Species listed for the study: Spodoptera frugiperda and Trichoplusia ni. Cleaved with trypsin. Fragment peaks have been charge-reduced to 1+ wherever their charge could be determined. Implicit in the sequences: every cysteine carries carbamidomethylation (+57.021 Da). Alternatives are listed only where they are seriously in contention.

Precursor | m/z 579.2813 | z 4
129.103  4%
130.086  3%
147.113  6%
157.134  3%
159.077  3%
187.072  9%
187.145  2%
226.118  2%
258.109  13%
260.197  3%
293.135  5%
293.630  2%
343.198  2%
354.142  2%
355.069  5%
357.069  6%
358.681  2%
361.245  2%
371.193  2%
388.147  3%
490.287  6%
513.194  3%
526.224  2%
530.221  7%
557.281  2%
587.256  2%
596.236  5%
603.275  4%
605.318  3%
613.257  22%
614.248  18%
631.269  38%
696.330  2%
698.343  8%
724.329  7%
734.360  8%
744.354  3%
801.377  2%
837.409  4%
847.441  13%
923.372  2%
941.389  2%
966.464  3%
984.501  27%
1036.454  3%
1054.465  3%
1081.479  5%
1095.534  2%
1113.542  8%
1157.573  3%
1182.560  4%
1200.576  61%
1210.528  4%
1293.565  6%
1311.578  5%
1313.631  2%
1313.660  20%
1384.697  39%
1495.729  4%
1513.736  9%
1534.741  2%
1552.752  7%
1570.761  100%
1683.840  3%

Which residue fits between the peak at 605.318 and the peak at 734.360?
Observed difference: 129.042. Matching residue: glutamate (E). Residue mass: 129.043.

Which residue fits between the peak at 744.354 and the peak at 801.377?
The gap is 57.023, which matches glycine (G), residue mass 57.021.

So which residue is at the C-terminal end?
K = lysine.

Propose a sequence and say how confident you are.
DKDGNTLGEAISEHLEDETIK
Conf.: 0.99

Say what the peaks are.
y1	147.113
y2	260.197
y3	361.245
y4	490.287
y5	605.318
y6	734.360
y7	847.441
y8	984.501
y9	1113.542
y9 2+	557.281
y10	1200.576
y11	1313.660
y12	1384.697
y13	1513.736
y14	1570.761
y15	1683.840
b5	530.221
b6	631.269
b7	744.354
b8	801.377
y1-H2O	129.103
y1-NH3	130.086
y6-H2O 2+	358.681
y9-H2O	1095.534
y10-H2O	1182.560
y13-H2O	1495.729
y14-H2O	1552.752
b2-H2O	226.118
b5-NH3	513.194
b6-H2O	613.257
b6-NH3	614.248
a6	603.275
GE-CO internal	159.077
GE internal	187.072
GEA internal	258.109
SEH internal	354.142
LGEA internal	371.193
DGNT internal	388.147